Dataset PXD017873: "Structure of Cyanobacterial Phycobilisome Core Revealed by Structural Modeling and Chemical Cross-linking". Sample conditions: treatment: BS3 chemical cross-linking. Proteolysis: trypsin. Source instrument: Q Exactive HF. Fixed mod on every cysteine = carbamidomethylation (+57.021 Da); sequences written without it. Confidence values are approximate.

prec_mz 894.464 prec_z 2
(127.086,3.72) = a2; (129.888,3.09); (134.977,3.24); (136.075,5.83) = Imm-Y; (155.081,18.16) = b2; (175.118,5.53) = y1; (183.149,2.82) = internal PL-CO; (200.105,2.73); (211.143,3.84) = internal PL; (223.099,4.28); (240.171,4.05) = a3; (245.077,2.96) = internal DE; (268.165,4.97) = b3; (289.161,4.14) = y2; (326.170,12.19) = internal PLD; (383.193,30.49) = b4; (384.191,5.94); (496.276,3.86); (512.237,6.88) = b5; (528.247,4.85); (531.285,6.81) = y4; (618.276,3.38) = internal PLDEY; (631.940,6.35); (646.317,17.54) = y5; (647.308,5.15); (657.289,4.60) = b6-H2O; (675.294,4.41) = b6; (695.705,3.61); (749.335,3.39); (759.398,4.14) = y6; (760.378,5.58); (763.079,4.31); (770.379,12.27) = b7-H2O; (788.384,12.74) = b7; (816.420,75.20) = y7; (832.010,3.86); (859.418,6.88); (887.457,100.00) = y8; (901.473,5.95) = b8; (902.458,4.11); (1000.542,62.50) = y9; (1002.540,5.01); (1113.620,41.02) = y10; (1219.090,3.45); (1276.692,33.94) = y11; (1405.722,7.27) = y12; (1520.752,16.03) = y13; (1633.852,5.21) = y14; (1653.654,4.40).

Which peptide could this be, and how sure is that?
GPLDEYLIAGIDEINR
Confidence: 0.99

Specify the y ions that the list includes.
y1, y2, y4, y5, y6, y7, y8, y9, y10, y11, y12, y13 and y14.

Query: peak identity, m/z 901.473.
The peak at m/z 901.473 is assigned to b8, which represents the first 8 residues (GPLDEYLI), charge 1+.

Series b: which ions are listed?
b2, b3, b4, b5, b6, b7 and b8.

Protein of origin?
C-phycocyanin alpha subunit (cpcA, Q54715), residues 105 to 120.